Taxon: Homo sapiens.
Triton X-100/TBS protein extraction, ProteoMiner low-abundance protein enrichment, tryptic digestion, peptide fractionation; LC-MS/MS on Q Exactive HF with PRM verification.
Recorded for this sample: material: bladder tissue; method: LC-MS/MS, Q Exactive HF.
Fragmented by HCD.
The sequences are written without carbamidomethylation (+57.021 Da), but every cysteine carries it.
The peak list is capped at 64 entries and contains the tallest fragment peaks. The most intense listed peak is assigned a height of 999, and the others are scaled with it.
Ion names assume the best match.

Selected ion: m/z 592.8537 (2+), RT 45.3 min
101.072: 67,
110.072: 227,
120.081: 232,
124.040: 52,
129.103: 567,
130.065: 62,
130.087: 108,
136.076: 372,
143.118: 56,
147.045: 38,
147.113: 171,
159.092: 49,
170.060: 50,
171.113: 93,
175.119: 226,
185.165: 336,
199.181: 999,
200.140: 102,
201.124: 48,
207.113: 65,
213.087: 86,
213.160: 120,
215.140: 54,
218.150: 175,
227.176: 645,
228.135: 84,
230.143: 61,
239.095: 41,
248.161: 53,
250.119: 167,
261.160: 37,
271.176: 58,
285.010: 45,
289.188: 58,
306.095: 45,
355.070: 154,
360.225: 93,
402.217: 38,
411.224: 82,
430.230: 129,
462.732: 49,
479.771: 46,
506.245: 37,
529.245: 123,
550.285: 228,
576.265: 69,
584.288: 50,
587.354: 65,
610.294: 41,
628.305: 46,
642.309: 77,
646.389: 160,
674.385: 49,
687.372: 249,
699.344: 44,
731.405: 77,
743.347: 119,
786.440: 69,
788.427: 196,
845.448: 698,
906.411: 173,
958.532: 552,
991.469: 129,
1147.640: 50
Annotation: y1-H2O at 129.10 | y1-NH3 at 130.09 | internal-IG-CO at 143.12 | y1 at 147.11 | internal-IG at 171.11 | a2 at 199.18 | y2-H2O at 200.14 | y2-NH3 at 201.12 | y2 at 218.15 | b2 at 227.18 | internal-IGG at 228.14 | y3-H2O at 271.18 | y3 at 289.19 | y4 at 360.23 | y12^2 at 479.77 | y7 at 587.35 | y8 at 674.39 | y9 at 731.41 | y10 at 788.43 | y11 at 845.45 | y12 at 958.53
Top hit: IIIGGGSGGLAAAK (0.99)
Modifications: none
Calculated mass: 1183.6925 Da
Cleavages seen: 10 of 13
Precursor neutral mass: 1183.693 Da